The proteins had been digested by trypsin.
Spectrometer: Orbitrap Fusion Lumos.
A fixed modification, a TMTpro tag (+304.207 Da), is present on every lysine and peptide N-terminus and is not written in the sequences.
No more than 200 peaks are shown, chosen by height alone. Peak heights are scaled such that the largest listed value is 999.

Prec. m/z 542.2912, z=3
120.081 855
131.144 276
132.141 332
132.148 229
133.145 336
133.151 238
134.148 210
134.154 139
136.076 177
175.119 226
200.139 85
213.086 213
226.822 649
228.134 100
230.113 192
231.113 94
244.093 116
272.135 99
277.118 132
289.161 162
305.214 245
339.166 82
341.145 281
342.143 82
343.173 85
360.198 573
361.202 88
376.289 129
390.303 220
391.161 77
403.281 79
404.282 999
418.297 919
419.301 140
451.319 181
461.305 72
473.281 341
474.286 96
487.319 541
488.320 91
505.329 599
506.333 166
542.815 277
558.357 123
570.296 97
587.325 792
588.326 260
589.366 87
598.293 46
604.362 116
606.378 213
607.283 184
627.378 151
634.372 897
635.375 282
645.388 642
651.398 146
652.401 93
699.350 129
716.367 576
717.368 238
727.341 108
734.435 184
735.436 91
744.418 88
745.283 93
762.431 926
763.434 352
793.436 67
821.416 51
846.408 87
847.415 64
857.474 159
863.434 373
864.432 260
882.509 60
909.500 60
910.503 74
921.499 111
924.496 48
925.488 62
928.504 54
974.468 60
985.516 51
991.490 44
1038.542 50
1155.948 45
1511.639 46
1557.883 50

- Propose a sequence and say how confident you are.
  LSEQFENLANR - firm

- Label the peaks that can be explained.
  120.081 = imm. F | 131.144 = tag reporter | 132.141 = tag reporter | 132.148 = tag reporter | 133.145 = tag reporter | 133.151 = tag reporter | 134.148 = tag reporter | 134.154 = tag reporter | 175.119 = y1 | 200.139 = internal NL-28 | 228.134 = internal NL | 244.093 = internal EN | 272.135 = y2-17 | 277.118 = internal FE | 289.161 = y2 | 305.214 = cleaved tag | 343.173 = y3-17 | 360.198 = y3 | 361.202 = y3 13C | 390.303 = a1 | 391.161 = internal FEN | 418.297 = b1 | 419.301 = b1 13C | 473.281 = y4 | 474.286 = y4 13C | 487.319 = b2-18 | 488.320 = b2-18 13C | 505.329 = b2 | 506.333 = b2 13C | 570.296 = y5-17 | 587.325 = y5 | 588.326 = y5 13C | 606.378 = a3 | 634.372 = b3 | 635.375 = b3 13C | 716.367 = y6 | 717.368 = y6 13C | 734.435 = a4 | 735.436 = a4 13C | 744.418 = b4-18 | 762.431 = b4 | 763.434 = b4 13C | 846.408 = y7-17 | 847.415 = y7-17 13C | 863.434 = y7 | 864.432 = y7 13C | 909.500 = b5 | 974.468 = y8-17 | 991.490 = y8 | 1038.542 = b6

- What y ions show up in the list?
  y1, y2, y3, y4, y5, y6, y7 and y8.

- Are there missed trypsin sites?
  No site was missed.

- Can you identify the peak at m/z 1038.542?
  The signal at m/z 1038.542 corresponds to b6, namely the first 6 residues (LSEQFE), charge 1+.

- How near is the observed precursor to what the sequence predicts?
  The m/z should be 542.2920 in theory, so the error is -1.4 ppm.